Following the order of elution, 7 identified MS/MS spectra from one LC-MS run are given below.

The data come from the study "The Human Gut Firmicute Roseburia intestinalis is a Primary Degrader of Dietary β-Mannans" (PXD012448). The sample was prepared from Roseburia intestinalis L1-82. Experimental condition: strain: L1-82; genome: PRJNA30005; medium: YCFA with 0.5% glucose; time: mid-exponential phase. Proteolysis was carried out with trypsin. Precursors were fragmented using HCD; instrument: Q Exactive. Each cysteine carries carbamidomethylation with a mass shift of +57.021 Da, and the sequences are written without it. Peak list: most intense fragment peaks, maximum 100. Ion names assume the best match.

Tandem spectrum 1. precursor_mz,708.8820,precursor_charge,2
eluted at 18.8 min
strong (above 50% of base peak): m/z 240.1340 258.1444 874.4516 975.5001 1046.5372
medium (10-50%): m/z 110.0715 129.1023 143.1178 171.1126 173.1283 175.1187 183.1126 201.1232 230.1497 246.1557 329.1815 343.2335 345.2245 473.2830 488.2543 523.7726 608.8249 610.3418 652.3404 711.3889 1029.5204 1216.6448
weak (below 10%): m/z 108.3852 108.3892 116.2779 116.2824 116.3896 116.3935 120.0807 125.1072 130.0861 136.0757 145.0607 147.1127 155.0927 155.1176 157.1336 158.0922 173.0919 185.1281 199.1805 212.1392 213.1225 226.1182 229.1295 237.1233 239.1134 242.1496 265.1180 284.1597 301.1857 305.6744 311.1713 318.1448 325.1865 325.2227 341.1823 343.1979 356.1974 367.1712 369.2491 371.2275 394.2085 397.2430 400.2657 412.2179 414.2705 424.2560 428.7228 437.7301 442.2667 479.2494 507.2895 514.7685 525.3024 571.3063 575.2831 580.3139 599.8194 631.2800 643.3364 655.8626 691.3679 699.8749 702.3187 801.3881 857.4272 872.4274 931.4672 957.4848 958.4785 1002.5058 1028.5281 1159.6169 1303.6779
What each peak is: {"175.1187": "y1 +R", "246.1557": "y2 +A", "345.2245": "y3 +V", "473.2830": "y4 +Q", "610.3418": "y5 +H", "711.3889": "y6 +T", "356.1974": "y6^2+", "874.4516": "y7 +Y", "437.7301": "y7^2+", "975.5001": "y8 +T", "488.2543": "y8^2+", "1046.5372": "y9 +A", "523.7726": "y9^2+", "1159.6169": "y10 +I", "580.3139": "y10^2+", "1216.6448": "y11 +G", "608.8249": "y11^2+", "1303.6779": "y12 +S", "652.3404": "y12^2+", "201.1232": "b2 +LS", "258.1444": "b3 +G", "371.2275": "b4 +I", "442.2667": "b5 +A", "158.0922": "y1-17", "229.1295": "y2-17", "857.4272": "y7-17", "428.7228": "y7-18^2+", "957.4848": "y8-18", "958.4785": "y8-17", "479.2494": "y8-18^2+", "1028.5281": "y9-18", "514.7685": "y9-18^2+", "571.3063": "y10-18^2+", "599.8194": "y11-18^2+", "643.3364": "y12-18^2+", "183.1126": "b2-18", "240.1340": "b3-18", "424.2560": "b5-18", "525.3024": "b6-18", "173.1283": "a2", "230.1497": "a3", "343.2335": "a4", "414.2705": "a5", "699.8749": "p-18^2+", "143.1178": "internal GI-28", "145.0607": "internal SG", "157.1336": "internal IA-28", "171.1126": "internal GI", "173.0919": "internal AT", "185.1281": "internal IA", "237.1233": "internal TY-28", "239.1134": "internal TH", "242.1496": "internal GIA", "265.1180": "internal TY", "329.1815": "internal SGIA", "343.1979": "internal GIAT", "367.1712": "internal THQ", "110.0715": "imm(H)", "136.0757": "imm(Y)"}
Rank 1: LSGIATYTHQVAR
Match confidence: near certain
Alternative assignments: none in contention
Modified residues: none | Precursor mass error: -1.9 ppm | Organism: Roseburia intestinalis | Precursor neutral mass: 1415.749 Da

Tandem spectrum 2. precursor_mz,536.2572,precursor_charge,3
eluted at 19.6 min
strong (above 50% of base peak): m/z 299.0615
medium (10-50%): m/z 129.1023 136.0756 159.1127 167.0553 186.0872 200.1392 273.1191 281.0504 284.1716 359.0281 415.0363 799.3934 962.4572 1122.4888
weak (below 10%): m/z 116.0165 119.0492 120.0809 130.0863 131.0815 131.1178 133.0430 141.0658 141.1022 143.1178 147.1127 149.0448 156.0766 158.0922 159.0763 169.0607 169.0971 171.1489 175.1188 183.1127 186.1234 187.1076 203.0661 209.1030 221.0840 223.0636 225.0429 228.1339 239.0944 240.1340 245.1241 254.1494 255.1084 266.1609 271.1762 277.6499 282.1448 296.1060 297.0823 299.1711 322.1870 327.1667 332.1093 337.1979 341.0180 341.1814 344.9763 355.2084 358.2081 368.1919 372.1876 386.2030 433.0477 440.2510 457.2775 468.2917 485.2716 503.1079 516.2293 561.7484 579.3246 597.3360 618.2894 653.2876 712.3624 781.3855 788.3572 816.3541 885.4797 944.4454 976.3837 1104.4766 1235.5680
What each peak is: {"147.1127": "y1 +K", "284.1716": "y2 +H", "355.2084": "y3 +A", "468.2917": "y4 +L", "597.3360": "y5 +E", "299.1711": "y5^2+", "712.3624": "y6 +D", "799.3934": "y7 +S", "962.4572": "y8 +Y", "1122.4888": "y9 +C", "561.7484": "y9^2+", "1235.5680": "y10 +I", "618.2894": "y10^2+", "187.1076": "b2 +VS", "372.1876": "b4 +AN", "485.2716": "b5 +I", "129.1023": "y1-18", "130.0863": "y1-17", "266.1609": "y2-18", "337.1979": "y3-18", "579.3246": "y5-18", "781.3855": "y7-18", "944.4454": "y8-18", "1104.4766": "y9-18", "169.0971": "b2-18", "240.1340": "b3-18", "159.1127": "a2", "457.2775": "a5", "255.1084": "internal SAN-18", "273.1191": "internal SAN", "322.1870": "internal LAH", "332.1093": "internal SDE", "386.2030": "internal SANI", "133.0430": "imm(C(cam))", "136.0756": "imm(Y)"}
Rank 1: VSANICYSDELAHK
Match confidence: near certain
Alternative assignments: none in contention
Modified residues: only the fixed ones | Precursor mass error: +2.5 ppm | Organism: Roseburia intestinalis | Precursor neutral mass: 1605.750 Da

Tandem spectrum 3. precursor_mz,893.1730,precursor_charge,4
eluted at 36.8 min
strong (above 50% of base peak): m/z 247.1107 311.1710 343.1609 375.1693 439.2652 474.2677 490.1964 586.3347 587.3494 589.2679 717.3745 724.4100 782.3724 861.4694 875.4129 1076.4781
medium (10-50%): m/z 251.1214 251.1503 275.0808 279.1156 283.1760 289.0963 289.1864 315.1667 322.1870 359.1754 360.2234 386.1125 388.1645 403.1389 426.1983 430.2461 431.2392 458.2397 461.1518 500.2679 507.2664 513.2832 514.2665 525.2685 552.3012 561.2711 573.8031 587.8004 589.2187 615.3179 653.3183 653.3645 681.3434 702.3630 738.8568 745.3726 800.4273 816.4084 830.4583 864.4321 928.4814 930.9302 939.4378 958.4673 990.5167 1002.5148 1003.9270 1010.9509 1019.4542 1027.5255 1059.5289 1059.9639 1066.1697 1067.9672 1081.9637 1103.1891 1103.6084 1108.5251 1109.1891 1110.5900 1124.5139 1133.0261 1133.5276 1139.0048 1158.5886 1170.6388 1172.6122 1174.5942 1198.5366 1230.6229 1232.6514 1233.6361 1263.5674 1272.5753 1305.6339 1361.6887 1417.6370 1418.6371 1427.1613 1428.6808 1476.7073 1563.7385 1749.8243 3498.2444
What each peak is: {"289.1864": "y3 +AAK", "360.2234": "y4 +A", "474.2677": "y5 +N", "587.3494": "y6 +L", "724.4100": "y7 +H", "861.4694": "y8 +H", "431.2392": "y8^2+", "990.5167": "y9 +E", "552.3012": "y10^2+ +L", "1361.6887": "y12 +EE", "681.3434": "y12^2+", "1476.7073": "y13 +D", "738.8568": "y13^2+", "1563.7385": "y14 +S", "782.3724": "y14^2+", "1749.8243": "y15 +W", "875.4129": "y15^2+", "939.4378": "y16^2+ +Q", "1019.4542": "y17^2+ +C", "1076.4781": "y18^2+ +N", "1133.0261": "y19^2+ +I", "1198.5366": "y20^2+ +M", "1427.1613": "y25^2+", "1108.5251": "y29^3+", "247.1107": "b2 +M[Oxidation]V", "375.1693": "b3 +Q", "490.1964": "b4 +D", "589.2679": "b5 +V", "1027.5255": "b10", "514.2665": "b10^2+", "1174.5942": "b11 +F", "587.8004": "b11^2+", "1305.6339": "b12 +M", "653.3183": "b12^2+", "930.9302": "y16-17^2+", "1010.9509": "y17-17^2+", "1067.9672": "y18-17^2+", "1124.5139": "y19-17^2+", "1263.5674": "y21-17^2+", "1418.6371": "y25-17^2+", "311.1710": "b3-64", "426.1983": "b4-64", "525.2685": "b5-64", "653.3645": "b6-64", "1110.5900": "b11-64", "561.2711": "a5", "251.1214": "internal FM-28", "251.1503": "internal HL", "275.0808": "internal NC", "279.1156": "internal FM", "283.1760": "internal KPG", "289.0963": "internal CQ", "343.1609": "internal VQD", "359.1754": "internal MIN", "388.1645": "internal INC", "403.1389": "internal NCQ", "458.2397": "internal PGGVF", "461.1518": "internal SDEE", "589.2187": "internal NCQW", "1133.5276": "y19^2+ isotope"}
Rank 1: M[Oxidation]VQDVKPGGVFMINCQWSDEELEHHLNAAAK
Match confidence: near certain
Alternative assignments: none in contention
Modified residues: oxidation on M1 | Precursor mass error: +2.6 ppm | Organism: Roseburia intestinalis | Precursor neutral mass: 3568.663 Da

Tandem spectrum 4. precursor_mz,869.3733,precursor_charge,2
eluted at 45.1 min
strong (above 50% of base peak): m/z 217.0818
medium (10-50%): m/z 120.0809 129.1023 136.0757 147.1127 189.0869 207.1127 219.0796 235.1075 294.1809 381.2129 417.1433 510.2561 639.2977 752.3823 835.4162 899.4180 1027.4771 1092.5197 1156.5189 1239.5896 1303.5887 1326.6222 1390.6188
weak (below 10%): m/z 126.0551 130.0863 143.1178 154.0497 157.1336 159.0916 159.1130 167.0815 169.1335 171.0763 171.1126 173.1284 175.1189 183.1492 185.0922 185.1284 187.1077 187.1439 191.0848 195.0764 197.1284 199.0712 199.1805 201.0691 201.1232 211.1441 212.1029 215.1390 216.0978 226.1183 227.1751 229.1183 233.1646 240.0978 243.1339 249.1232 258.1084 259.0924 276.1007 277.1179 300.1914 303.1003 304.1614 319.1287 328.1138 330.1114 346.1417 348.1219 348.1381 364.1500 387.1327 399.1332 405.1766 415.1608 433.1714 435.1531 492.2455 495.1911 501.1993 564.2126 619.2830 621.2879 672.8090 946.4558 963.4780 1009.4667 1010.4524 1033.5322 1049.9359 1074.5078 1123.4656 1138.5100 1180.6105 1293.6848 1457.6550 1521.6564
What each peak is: {"147.1127": "y1 +K", "294.1809": "y2 +F", "381.2129": "y3 +S", "510.2561": "y4 +E", "639.2977": "y5 +E", "752.3823": "y6 +L", "899.4180": "y7 +M[Oxidation]", "1027.4771": "y8 +Q", "1156.5189": "y9 +E", "1303.5887": "y10 +F", "1390.6188": "y11 +S", "1521.6564": "y12 +M", "217.0818": "b2 +SE", "348.1219": "b3 +M", "435.1531": "b4 +S", "129.1023": "y1-18", "130.0863": "y1-17", "492.2455": "y4-18", "621.2879": "y5-18", "835.4162": "y7-64", "963.4780": "y8-64", "1009.4667": "y8-18", "1010.4524": "y8-17", "1092.5197": "y9-64", "1138.5100": "y9-18", "1239.5896": "y10-64", "1326.6222": "y11-64", "1457.6550": "y12-64", "199.0712": "b2-18", "330.1114": "b3-18", "417.1433": "b4-18", "564.2126": "b5-18", "189.0869": "a2", "191.0848": "internal MS-28", "201.0691": "internal MS-18", "207.1127": "internal SF-28", "215.1390": "internal LE-28", "219.0796": "internal MS", "235.1075": "internal SF", "240.0978": "internal EQ-18", "243.1339": "internal LE", "249.1232": "internal FE-28", "258.1084": "internal EQ", "259.0924": "internal EE", "276.1007": "internal QM[Oxidation]", "277.1179": "internal FE", "346.1417": "internal SFE-18", "364.1500": "internal SFE", "405.1766": "internal FEQ", "495.1911": "internal EMSF", "120.0809": "imm(F)"}
Rank 1: SEMSFEQM[Oxidation]LEESFK
Match confidence: near certain
Alternative assignments: none in contention
Modified residues: oxidation on M8 | Precursor mass error: +2.7 ppm | Organism: Roseburia intestinalis | Precursor neutral mass: 1736.732 Da

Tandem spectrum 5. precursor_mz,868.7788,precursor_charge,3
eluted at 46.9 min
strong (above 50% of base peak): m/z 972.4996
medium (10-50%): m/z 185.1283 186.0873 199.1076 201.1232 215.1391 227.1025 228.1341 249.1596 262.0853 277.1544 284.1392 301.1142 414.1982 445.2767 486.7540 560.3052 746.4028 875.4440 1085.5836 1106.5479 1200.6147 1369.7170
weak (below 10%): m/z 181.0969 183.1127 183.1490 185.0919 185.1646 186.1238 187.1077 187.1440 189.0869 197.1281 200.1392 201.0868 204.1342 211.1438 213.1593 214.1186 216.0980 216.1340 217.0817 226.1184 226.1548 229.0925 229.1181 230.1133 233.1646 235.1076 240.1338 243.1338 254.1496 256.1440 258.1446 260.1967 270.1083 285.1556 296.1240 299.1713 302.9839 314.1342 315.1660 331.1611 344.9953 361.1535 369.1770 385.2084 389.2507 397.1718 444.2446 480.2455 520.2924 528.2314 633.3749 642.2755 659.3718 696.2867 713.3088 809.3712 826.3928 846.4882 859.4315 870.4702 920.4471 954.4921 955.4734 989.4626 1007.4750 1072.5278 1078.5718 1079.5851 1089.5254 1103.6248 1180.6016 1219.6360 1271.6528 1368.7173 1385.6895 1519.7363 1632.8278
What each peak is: {"260.1967": "y2 +LK", "445.2767": "y4 +NA", "560.3052": "y5 +D", "659.3718": "y6 +V", "746.4028": "y7 +S", "875.4440": "y8 +E", "972.4996": "y9 +P", "486.7540": "y9^2+", "1085.5836": "y10 +L", "1200.6147": "y11 +D", "1271.6528": "y12 +A", "1385.6895": "y13 +N", "216.1340": "b2 +SK", "331.1611": "b3 +D", "444.2446": "b4 +I", "920.4471": "b8", "1007.4750": "b9 +S", "1106.5479": "b10 +V", "1219.6360": "b11 +L", "1519.7363": "b14 +NAD", "1632.8278": "b15 +L", "954.4921": "y9-18", "955.4734": "y9-17", "1072.5278": "y20-17^2+", "199.1076": "b2-17", "314.1342": "b3-17", "989.4626": "b9-18", "1089.5254": "b10-17", "299.1713": "internal LNA", "301.1142": "internal NAD", "414.1982": "internal LNAD", "528.2314": "internal PESVD", "642.2755": "internal PESVDN"}
Rank 1: SKDITNNFSVLNADLPESVDNALK
Match confidence: near certain
Alternative assignments: none in contention
Modified residues: none | Precursor mass error: +2.6 ppm | Organism: Roseburia intestinalis | Precursor neutral mass: 2603.315 Da

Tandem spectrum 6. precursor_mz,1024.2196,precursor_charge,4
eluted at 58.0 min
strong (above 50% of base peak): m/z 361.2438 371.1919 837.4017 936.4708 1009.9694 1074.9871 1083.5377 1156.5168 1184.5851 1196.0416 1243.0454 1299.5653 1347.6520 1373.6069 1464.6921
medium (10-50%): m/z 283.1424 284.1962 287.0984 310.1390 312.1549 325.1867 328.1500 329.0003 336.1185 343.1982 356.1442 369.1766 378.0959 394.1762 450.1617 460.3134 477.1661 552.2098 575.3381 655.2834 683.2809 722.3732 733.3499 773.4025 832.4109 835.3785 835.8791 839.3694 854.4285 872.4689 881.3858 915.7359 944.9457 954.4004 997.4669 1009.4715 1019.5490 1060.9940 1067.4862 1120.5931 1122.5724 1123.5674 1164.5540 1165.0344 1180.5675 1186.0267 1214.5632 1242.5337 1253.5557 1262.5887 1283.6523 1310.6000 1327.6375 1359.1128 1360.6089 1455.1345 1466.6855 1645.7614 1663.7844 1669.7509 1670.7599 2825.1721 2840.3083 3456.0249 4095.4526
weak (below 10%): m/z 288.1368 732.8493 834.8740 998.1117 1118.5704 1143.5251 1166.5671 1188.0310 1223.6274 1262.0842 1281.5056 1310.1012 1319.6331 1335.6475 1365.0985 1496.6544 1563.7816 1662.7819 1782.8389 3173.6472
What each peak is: {"361.2438": "y3 +LTK", "460.3134": "y4 +V", "575.3381": "y5 +D", "722.3732": "y6 +M[Oxidation]", "837.4017": "y7 +D", "936.4708": "y8 +V", "1083.5377": "y9 +F", "1184.5851": "y10 +T", "1347.6520": "y11 +Y", "1186.0267": "b20^2+", "773.4025": "y7-64", "872.4689": "y8-64", "1120.5931": "y10-64", "1283.6523": "y11-64", "1365.0985": "b23-18^2+", "287.0984": "internal GDN", "310.1390": "internal TPE-18", "328.1500": "internal TPE", "336.1185": "internal YGD", "356.1442": "internal PEE", "378.0959": "internal DM[Oxidation]D", "450.1617": "internal YGDN", "477.1661": "internal VDM[Oxidation]D"}
Rank 1: LCEEHGVDLIFHPTPEEM[Oxidation]YGDNFYTFVDM[Oxidation]DVLTK
Match confidence: very likely
Alternative assignments: none in contention
Modified residues: oxidation on M18 and oxidation on M29 | Precursor mass error: +9.4 ppm | Organism: Roseburia intestinalis | Precursor neutral mass: 4092.849 Da

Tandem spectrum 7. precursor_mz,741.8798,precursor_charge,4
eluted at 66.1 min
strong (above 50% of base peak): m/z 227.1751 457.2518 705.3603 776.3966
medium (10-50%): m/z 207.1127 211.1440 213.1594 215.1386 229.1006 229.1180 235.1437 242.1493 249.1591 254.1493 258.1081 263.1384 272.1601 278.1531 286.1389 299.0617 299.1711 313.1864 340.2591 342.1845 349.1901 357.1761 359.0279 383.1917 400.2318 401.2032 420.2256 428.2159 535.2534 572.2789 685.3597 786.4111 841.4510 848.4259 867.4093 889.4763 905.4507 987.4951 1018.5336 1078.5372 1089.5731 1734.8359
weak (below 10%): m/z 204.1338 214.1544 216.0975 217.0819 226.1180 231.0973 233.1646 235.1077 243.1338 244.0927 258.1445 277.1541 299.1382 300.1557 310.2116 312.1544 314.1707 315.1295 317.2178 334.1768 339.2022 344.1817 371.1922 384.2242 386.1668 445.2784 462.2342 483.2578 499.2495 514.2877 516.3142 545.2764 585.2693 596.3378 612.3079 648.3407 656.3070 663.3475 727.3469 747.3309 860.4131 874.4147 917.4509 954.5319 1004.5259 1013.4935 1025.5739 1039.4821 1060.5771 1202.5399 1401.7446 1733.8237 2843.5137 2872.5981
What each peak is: {"317.2178": "y3 +AVK", "445.2784": "y4 +Q", "516.3142": "y5 +A", "663.3475": "y6 +M[Oxidation]", "848.4259": "y8 +AN", "905.4507": "y9 +G", "1018.5336": "y10 +L", "1089.5731": "y11 +A", "1401.7446": "y14 +AQI", "272.1601": "b3 +SLA", "401.2032": "b4 +E", "514.2877": "b5 +I", "1039.4821": "b10", "1202.5399": "b11 +Y", "841.4510": "y9-64", "954.5319": "y10-64", "1025.5739": "y11-64", "254.1493": "b3-18", "383.1917": "b4-18"}
Rank 1: SLAEIAM[Oxidation]SYGYVYVAQIALGANM[Oxidation]AQAVK
Match confidence: very likely
Alternative assignments: none in contention
Modified residues: oxidation on M7 and oxidation on M23 | Precursor mass error: +4.3 ppm | Organism: Roseburia intestinalis | Precursor neutral mass: 2963.490 Da